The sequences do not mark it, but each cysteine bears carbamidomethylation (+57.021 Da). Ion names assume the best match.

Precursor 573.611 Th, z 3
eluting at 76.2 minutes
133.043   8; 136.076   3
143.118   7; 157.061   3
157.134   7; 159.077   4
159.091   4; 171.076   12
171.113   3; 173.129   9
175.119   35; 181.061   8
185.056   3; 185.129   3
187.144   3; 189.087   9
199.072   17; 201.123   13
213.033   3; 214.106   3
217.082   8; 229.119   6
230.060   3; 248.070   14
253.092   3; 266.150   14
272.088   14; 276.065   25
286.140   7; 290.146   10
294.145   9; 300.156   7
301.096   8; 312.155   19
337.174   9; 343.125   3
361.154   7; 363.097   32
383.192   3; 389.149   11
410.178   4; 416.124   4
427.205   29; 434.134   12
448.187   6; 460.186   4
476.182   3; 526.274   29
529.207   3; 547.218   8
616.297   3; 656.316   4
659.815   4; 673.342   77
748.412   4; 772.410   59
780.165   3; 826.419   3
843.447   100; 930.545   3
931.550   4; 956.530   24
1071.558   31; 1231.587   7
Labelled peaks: 175.119 is y1 +R, 290.146 is y2 +D, 427.205 is y3 +H, 214.106 is y3++, 526.274 is y4 +V, 673.342 is y5 +F, 337.174 is y5++, 772.410 is y6 +V, 843.447 is y7 +A, 956.530 is y8 +I, 1071.558 is y9 +D, 1231.587 is y10 +C, 616.297 is y10++, 659.815 is y11++ +S, 217.082 is b2 +ES, 410.178 is y3-NH3, 656.316 is y5-NH3, 826.419 is y7-NH3, 199.072 is b2-H2O, 312.155 is b3-H2O, 383.192 is b4-H2O, 189.087 is a2, 143.118 is internal AV-CO, 157.134 is internal LA-CO, 159.077 is internal AS, 171.113 is internal AV, 173.129 is internal SL-CO, 185.129 is internal LA, 201.123 is internal SL, 229.119 is internal DI, 230.060 is internal SC-H2O, 248.070 is internal SC, 253.092 is internal HD, 276.065 is internal CD, 300.156 is internal DIA, 363.097 is internal SCD, 389.149 is internal CDI, 434.134 is internal ASCD, 460.186 is internal CDIA, 476.182 is internal SCDI, 133.043 is Imm-C(cam)
Best candidate: ESLASCDIAVFVHDR
Estimated confidence: very strong, 99%
Mods: only the fixed ones; Elemental formula: C73H115N21O25S; Calculated mass: 1717.8094 Da; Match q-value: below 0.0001; Source protein: Mitochondrial Rho GTPase (KK1_007015, A0A151U4Y6); Location: 496-510; Measured neutral mass: 1717.811 Da; Residues the ladder does not order: E1-S2, L3-A4

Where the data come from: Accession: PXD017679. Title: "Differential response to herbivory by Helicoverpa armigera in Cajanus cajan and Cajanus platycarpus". In terms of species, the sample is from Cajanus cajan. Recorded for this sample: material: leaf. The enzyme used for digestion was trypsin. Data acquired on Q Exactive HF.